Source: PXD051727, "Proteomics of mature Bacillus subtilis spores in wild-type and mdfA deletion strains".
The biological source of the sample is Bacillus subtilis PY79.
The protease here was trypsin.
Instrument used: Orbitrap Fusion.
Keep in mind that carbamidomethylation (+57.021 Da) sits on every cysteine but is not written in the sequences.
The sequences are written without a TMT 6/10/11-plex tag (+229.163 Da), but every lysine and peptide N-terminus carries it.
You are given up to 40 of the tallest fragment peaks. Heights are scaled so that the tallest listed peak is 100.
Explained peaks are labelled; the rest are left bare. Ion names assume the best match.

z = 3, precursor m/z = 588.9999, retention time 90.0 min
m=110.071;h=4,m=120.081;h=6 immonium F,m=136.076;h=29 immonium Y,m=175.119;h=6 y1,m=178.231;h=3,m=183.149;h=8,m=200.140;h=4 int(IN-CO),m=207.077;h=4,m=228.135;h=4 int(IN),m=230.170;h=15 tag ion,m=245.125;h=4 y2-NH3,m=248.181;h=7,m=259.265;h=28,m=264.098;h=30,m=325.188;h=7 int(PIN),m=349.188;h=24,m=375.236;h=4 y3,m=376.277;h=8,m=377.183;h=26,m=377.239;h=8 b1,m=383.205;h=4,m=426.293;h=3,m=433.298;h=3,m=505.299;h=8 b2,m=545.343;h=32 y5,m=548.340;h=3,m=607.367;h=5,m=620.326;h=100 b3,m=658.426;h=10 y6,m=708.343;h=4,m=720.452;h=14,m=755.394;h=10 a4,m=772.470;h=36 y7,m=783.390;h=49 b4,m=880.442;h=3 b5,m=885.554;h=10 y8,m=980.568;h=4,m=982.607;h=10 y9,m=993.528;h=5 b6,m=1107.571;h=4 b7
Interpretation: FQDYPINIGLLSR
How sure: near certain, 99%
Modified residues: only the fixed ones | Formula: C79[13C]4H130N19[15N]O22 | Monoisotopic mass: 1763.9773 Da | Precursor error: +0.3 ppm | Explained intensity: 66% | Bonds covered: 10 of 12 | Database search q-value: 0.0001 | From protein: Transcription-repair-coupling factor (mfd, P37474) | Residues: 696-708 | Species: Bacillus subtilis